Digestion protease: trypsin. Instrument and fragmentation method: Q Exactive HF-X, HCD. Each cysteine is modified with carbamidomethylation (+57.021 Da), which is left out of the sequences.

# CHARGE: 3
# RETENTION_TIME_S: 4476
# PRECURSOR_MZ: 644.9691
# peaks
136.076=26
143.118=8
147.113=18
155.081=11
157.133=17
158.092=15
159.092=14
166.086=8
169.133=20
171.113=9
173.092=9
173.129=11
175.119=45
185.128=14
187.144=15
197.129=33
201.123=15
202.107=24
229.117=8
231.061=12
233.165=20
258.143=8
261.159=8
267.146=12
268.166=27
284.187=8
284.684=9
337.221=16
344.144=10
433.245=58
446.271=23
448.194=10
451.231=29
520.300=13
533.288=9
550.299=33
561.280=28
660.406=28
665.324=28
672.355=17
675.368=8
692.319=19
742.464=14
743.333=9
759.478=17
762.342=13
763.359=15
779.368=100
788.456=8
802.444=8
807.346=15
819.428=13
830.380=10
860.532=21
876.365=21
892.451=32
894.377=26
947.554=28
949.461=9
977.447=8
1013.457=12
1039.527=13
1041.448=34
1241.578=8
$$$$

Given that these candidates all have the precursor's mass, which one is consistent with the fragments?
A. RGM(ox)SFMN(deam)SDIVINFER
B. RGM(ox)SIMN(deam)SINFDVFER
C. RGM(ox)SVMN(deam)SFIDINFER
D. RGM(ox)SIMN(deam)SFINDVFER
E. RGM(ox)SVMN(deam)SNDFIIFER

Final answer: D, RGM(ox)SIMN(deam)SFINDVFER.

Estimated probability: 0.99
Identified fragments:
158.092 → y1-NH3
173.129 → internal SI-CO
175.119 → y1
201.123 → internal SI
233.165 → internal FI-CO
261.159 → internal FI
448.194 → b4
451.231 → y3
533.288 → a5
550.299 → y4
561.280 → b5
665.324 → y5
692.319 → b6
762.342 → y6-NH3
779.368 → y6
807.346 → b7
830.380 → b8-CH4SO
876.365 → b8-H2O
892.451 → y7
894.377 → b8
977.447 → b9-CH4SO
1013.457 → a9
1039.527 → y8
1041.448 → b9
1241.578 → y10